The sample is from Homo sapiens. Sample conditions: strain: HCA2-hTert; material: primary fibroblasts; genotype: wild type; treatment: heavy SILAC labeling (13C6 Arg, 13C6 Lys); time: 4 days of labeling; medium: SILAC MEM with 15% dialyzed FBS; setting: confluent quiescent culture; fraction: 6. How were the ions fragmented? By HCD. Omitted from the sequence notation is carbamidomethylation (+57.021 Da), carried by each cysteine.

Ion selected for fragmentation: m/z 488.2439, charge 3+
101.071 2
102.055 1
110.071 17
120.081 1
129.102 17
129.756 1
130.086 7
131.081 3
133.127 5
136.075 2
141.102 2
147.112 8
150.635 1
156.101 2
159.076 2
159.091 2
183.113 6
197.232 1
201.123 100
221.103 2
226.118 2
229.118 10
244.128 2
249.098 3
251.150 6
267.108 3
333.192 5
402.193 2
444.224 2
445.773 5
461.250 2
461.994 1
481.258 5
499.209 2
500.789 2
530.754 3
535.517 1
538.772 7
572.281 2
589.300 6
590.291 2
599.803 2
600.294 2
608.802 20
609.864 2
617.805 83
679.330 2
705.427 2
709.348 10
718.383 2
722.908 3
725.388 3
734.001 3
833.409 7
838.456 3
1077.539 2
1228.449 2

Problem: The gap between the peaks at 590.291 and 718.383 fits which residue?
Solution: The difference is 128.092, which corresponds to lysine (K), residue mass 128.095.

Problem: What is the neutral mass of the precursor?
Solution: 1461.710 Da, calculated as (m/z − 1.00728) × 3.

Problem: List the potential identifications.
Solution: DLGTDKDKEQWK
Assignment confidence: 0.99

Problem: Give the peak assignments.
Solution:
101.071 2 imm(Q)
102.055 1 imm(E)
110.071 17 ?
120.081 1 ?
129.102 17 y(1)-H2O
129.756 1 ?
130.086 7 y(1)-NH3
131.081 3 internal GT-CO
133.127 5 ?
136.075 2 ?
141.102 2 ?
147.112 8 y(1)
150.635 1 ?
156.101 2 ?
159.076 2 internal GT
159.091 2 imm(W)
183.113 6 ?
197.232 1 ?
201.123 100 a(2)
221.103 2 ?
226.118 2 ?
229.118 10 b(2)
244.128 2 internal DK
249.098 3 ?
251.150 6 ?
267.108 3 ?
333.192 5 y(2)
402.193 2 ?
444.224 2 y(3)-NH3
445.773 5 ?
461.250 2 y(3)
461.994 1 ?
481.258 5 y(7)++
499.209 2 ?
500.789 2 ?
530.754 3 ?
535.517 1 ?
538.772 7 y(8)++
572.281 2 y(4)-H2O
589.300 6 y(9)++
590.291 2 y(4)
599.803 2 ?
600.294 2 ?
608.802 20 y(10)-H2O++
609.864 2 ?
617.805 83 y(10)++
679.330 2 ?
705.427 2 ?
709.348 10 ?
718.383 2 y(5)
722.908 3 ?
725.388 3 ?
734.001 3 ?
833.409 7 y(6)
838.456 3 ?
1077.539 2 ?
1228.449 2 ?

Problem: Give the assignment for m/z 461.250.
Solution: For m/z 461.250, the assignment is y(3): the last 3 residues (QWK), charge 1+.

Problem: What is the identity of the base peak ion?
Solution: The identity of the m/z 201.123 peak is a(2): the first 2 residues (DL), charge 1+, minus CO.